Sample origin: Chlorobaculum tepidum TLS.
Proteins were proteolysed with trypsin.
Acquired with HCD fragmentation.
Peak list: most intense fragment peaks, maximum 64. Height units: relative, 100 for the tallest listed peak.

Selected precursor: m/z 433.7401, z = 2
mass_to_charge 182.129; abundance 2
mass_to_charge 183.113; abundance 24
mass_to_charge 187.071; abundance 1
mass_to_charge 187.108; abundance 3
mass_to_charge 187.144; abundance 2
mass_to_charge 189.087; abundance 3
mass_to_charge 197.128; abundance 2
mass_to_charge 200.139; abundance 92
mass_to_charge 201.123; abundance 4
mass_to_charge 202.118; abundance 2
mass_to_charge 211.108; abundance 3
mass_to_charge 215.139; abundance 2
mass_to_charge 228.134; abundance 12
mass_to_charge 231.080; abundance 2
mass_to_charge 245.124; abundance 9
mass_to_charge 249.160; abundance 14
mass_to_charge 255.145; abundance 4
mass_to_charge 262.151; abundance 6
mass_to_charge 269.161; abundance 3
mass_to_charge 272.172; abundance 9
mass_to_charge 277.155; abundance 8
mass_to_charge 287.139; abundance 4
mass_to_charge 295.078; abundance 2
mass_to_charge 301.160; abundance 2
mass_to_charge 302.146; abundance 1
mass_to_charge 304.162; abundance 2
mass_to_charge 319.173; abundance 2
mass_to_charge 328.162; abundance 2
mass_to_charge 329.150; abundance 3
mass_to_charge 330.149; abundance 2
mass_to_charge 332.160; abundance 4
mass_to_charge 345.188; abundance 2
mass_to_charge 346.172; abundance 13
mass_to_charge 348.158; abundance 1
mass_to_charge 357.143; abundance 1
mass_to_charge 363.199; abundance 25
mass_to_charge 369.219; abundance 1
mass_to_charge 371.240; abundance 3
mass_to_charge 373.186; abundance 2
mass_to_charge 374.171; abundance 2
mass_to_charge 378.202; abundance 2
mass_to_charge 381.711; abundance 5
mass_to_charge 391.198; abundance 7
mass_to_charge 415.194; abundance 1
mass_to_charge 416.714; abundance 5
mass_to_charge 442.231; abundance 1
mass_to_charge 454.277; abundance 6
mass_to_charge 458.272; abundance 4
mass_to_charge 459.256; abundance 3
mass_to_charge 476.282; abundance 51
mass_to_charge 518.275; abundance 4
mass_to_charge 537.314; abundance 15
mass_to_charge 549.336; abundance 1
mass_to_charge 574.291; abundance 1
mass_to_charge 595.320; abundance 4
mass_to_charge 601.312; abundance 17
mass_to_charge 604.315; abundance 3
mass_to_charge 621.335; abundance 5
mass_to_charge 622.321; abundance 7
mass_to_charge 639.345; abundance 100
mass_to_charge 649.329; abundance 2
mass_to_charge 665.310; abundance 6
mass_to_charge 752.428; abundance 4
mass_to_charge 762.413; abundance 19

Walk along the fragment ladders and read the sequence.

The precursor sits at m/z 433.7401 with charge 2+, so the neutral mass is 865.466 Da.

y-ion series, C-terminus onward, starting at 19.018 (water plus a proton):
y2 262.151: +243.133 = possibly D + K, or R + S
y3 363.199: +101.048 = T
y4 476.282: +113.083 = L/I
y5 639.345: +163.063 = Y
y6 752.428: +113.083 = L/I
The last y ion falls 114.04 short of MH+, which corresponds to N

Stepping through the b ions from the N-terminus, beginning from a proton (1.007):
b2 228.134: +227.127 = possibly A + R, or L/I + N, or Q + V
b3 391.198: +163.064 = Y

These singly charged ions give only part of the sequence: NLYLT{243.133}. L = Leu or Ile.

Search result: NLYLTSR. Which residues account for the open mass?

Gap 243.133 -> SR (243.133)
The peptide's calculated mass is 865.466 Da.

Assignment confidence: 99%
Annotated peaks: 187.144 -> LT-CO internal | 189.087 -> TS internal | 197.128 -> LT-H2O internal | 200.139 -> a2 | 211.108 -> b2-NH3 | 215.139 -> LT internal | 228.134 -> b2 | 245.124 -> y2-NH3 | 249.160 -> LY-CO internal | 262.151 -> y2 | 277.155 -> LY internal | 345.188 -> y3-H2O | 346.172 -> y3-NH3 | 363.199 -> y3 | 373.186 -> b3-H2O | 374.171 -> b3-NH3 | 378.202 -> YLT internal | 391.198 -> b3 | 458.272 -> y4-H2O | 459.256 -> y4-NH3 | 476.282 -> y4 | 621.335 -> y5-H2O | 622.321 -> y5-NH3 | 639.345 -> y5 | 752.428 -> y6
Likely also present: SIM(ox)M(ox)VPR (2+), giving 201.123 -> b2 | 272.172 -> y2 | 348.158 -> b3 | 371.240 -> y3 | 518.275 -> y4 | 665.310 -> y5